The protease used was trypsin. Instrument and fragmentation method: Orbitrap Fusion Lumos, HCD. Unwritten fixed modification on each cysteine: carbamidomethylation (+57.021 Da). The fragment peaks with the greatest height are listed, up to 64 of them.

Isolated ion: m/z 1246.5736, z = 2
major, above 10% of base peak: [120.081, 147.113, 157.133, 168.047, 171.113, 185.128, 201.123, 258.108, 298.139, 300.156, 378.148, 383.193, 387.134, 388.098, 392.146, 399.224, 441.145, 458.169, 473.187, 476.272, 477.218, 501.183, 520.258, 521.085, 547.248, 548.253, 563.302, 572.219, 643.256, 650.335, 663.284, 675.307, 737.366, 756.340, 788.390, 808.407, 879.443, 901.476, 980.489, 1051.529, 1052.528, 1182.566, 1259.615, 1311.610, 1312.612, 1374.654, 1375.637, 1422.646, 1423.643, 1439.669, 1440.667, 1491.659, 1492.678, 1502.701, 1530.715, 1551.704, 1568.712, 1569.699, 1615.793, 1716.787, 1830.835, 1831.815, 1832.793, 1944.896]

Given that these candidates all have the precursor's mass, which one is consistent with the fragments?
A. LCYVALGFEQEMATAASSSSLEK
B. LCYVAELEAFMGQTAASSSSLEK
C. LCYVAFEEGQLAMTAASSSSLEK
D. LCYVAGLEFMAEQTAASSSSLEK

A, peptide LCYVALGFEQEMATAASSSSLEK.

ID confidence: 0.90
Fragment matches:
879.443	y9
980.489	y10
737.366	y7
808.407	y8
1052.528	y11 isotope
1051.529	y11
1312.612	y13 isotope
1182.566	y12
650.335	y6
1440.667	y14 isotope
1311.610	y13
1439.669	y14
476.272	y4
1568.712	y15
120.081	imm F
563.302	y5
1423.643	b12-H2O
147.113	y1
1422.646	y14-NH3